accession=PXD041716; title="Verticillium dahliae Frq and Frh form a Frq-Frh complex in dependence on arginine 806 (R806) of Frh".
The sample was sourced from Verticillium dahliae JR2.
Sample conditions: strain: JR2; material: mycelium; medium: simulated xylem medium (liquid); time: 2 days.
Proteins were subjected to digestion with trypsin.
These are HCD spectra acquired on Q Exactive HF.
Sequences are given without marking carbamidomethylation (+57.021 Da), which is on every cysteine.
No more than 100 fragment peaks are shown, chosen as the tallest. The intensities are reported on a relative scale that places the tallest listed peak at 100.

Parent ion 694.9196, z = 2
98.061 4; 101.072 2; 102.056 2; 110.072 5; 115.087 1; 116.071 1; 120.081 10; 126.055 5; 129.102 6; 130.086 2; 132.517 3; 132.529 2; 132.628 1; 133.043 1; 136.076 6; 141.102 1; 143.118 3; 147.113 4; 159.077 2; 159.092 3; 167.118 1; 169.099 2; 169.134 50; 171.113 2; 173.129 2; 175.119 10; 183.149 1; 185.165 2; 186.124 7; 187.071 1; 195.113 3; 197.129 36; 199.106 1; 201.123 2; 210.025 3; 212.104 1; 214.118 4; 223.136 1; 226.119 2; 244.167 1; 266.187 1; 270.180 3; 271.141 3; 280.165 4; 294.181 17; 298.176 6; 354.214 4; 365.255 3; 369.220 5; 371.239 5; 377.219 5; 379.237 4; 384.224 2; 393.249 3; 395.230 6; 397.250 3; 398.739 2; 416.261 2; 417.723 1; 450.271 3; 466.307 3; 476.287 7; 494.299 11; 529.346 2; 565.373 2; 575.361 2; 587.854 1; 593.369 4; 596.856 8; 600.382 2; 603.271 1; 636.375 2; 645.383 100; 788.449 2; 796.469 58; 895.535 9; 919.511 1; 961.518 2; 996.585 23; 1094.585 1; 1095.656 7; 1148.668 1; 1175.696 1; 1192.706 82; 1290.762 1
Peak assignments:
- y1, 175.119
- y3, 371.239
- y7, 796.469
- y7++, 398.739
- y8, 895.535
- y9, 996.585
- y10, 1095.656
- y11, 1192.706
- y11++, 596.856
- y12++, 645.383
- b2, 197.129
- b3, 294.181
- b4, 393.249
- b5, 494.299
- b6, 593.369
- y3-NH3, 354.214
- y11-H2O++, 587.854
- y12-H2O++, 636.375
- b5-H2O, 476.287
- b6-H2O, 575.361
- a2, 169.134
- a3, 266.187
- a4, 365.255
- a5, 466.307
- a6, 565.373
- int. PP-CO, 167.118
- int. VT-CO, 173.129
- int. PP, 195.113
- int. VT, 201.123
- int. PN, 212.104
- int. PVT-H2O, 280.165
- int. PVT, 298.176
- int. PPVT, 395.230
Assignment: VPPVTVPNTLPVR (prob. 99%)
Mods: none | Molecular formula: C64H109N17O17 | Monoisotopic mass: 1387.8187 Da | Precursor mass error: +4.3 ppm | Explained intensity: 78% | Backbone bonds with an ion: 8 of 12 | Species: Verticillium dahliae | Observed mass: 1387.825 Da | Order not fixed by the main ion series: P7-L10, P11-V12